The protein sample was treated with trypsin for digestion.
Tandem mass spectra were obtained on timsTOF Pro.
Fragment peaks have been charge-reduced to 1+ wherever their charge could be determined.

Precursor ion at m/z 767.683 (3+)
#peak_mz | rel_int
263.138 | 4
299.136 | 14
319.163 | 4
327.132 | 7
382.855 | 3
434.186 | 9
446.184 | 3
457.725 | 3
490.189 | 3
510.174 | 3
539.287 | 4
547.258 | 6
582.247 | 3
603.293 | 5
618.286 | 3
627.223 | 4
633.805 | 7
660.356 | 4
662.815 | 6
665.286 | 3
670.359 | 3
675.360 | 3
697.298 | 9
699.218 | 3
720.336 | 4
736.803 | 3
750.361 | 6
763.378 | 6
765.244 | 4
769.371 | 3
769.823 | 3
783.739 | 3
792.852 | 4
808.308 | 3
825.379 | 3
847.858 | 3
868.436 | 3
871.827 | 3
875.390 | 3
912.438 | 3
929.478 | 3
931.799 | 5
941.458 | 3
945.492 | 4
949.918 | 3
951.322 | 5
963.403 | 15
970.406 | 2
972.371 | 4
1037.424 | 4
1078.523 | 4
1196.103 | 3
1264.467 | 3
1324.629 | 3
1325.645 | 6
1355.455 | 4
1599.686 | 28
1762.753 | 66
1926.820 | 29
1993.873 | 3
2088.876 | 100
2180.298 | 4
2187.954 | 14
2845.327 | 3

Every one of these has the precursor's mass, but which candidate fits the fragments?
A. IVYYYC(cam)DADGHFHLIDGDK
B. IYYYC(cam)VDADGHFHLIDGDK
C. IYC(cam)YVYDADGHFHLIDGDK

Option: A; peptide: IVYYYC(cam)DADGHFHLIDGDK.

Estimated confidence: very high, 99%
Annotation:
263.14  internal VY
319.16  y3
327.13  internal YY
434.19  y4
539.29  b4
618.29  y11-H2O^2
660.36  y6
662.82  y12^2
720.34  y13^2
963.40  y16^2
1324.63  y12
1599.69  y14
1762.75  y15
2088.88  y17
2187.95  y18